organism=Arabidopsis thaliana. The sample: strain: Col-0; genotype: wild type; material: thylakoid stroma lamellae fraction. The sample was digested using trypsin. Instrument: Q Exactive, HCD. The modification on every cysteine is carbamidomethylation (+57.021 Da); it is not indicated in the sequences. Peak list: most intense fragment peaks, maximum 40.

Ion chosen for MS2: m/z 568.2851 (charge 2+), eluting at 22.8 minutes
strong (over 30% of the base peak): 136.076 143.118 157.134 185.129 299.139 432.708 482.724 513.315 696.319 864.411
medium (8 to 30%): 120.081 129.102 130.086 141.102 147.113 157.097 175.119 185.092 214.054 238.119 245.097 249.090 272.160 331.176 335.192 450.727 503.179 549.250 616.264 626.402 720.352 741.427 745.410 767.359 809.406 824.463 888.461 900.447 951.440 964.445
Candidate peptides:
- LASPAFSEAS[+27.9949]K [tentative, 45%]
- LASPAFS[+27.9949]EASK [tentative, 40%]
Explained peaks (best match):
y1	147.11
y5	549.25
y6	696.32
y7	767.36
y8	864.41
y8(2+)	432.71
y9	951.44
b2	185.13
b3	272.16
y1-H2O	129.10
y1-NH3	130.09
a2	157.13
Imm-F	120.08